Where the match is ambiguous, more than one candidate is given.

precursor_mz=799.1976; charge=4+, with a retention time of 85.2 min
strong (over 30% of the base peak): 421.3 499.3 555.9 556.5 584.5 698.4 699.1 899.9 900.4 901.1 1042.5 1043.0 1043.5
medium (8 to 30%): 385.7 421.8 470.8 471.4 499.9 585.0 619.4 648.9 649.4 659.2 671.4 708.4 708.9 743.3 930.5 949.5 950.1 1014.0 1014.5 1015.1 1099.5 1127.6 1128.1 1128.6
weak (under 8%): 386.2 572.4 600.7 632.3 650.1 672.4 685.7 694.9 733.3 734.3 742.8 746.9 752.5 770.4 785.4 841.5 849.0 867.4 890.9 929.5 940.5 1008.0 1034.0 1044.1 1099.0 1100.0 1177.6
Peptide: [TMTpro]-APVVVAVGLGEVPEK[TMTpro]DETYGTDALR
How sure: 90%
Formula: C130[13C]14H235N31[15N]4O45
Backbone bonds with an ion: 11 of 24
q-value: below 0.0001
Protein match: Probable cytosol aminopeptidase (pepA, A0A291Q6F0)
Residues: 77-101
Measured neutral mass: 3192.761 Da
Order not fixed by the main ion series: A1-V3, P13-Y19, G20-R25
Ion assignments: 572.4 -> b3, 632.3 -> y6, 671.4 -> b4, 672.4 -> b4 iso1, 698.4 -> b12 2+, 770.4 -> b5, 841.5 -> b6, 900.4 -> y13 2+, 949.5 -> y14 2+, 1014.5 -> y15 2+, 1043.0 -> y16 2+, 1099.5 -> y17 2+, 1128.1 -> y18 2+

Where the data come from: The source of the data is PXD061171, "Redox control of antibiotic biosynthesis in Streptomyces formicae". Taxon: Streptomyces formicae. Sample details: material: whole-cell biomass; medium: SFM agar; time: 5 days growth. Digestion: trypsin. Fragmentation was carried out by CID, with Orbitrap Eclipse as the instrument. Fragment masses are of low resolution, good to about 0.5 m/z.